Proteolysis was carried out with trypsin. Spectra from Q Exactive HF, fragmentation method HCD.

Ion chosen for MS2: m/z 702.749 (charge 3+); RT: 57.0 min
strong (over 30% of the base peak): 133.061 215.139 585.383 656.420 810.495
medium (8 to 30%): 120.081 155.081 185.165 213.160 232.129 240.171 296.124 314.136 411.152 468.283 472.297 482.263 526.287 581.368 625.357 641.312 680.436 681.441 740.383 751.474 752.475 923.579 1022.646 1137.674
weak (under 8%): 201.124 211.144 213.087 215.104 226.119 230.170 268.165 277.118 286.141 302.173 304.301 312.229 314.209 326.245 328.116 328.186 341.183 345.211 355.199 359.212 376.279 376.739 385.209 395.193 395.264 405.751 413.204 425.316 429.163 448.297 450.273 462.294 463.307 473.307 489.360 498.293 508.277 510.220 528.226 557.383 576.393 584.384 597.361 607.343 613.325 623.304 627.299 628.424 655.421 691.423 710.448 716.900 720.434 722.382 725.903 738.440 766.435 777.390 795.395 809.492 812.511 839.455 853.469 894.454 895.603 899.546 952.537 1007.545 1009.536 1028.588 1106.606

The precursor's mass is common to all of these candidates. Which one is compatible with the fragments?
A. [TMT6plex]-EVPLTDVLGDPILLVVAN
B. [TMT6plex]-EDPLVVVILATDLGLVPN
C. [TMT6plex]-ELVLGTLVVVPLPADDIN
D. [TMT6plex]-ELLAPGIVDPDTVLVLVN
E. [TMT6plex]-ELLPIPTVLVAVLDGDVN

Answer D: [TMT6plex]-ELLAPGIVDPDTVLVLVN. Looking at matched b and y ions, we get 2 for A, 2 for B, 3 for C, 11 for D and 5 for E.

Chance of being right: 0.99
Explained peaks: 133.061 is y1, 215.104 is y2-NH3, 226.119 is internal-APG, 230.170 is intact tag, 232.129 is y2, 268.165 is internal-PGI, 296.124 is internal-PDT-H2O, 312.229 is internal-VLV, 314.136 is internal-PDT, 314.209 is internal-TVL, 326.245 is internal-LVL, 328.116 is internal-DPD, 328.186 is y3-NH3, 345.211 is y3, 359.212 is b1, 385.209 is internal-GIVD, 395.264 is internal-LLAP, 413.204 is internal-PDTV, 425.316 is internal-VLVL, 429.163 is internal-DPDT, 472.297 is b2, 482.263 is internal-PGIVD, 526.287 is internal-PDTVL, 557.383 is a3, 585.383 is b3, 625.357 is internal-PDTVLV, 628.424 is a4, 656.420 is b4, 810.495 is b6, 923.579 is b7, 952.537 is y9-NH3, 1022.646 is b8, 1137.674 is b9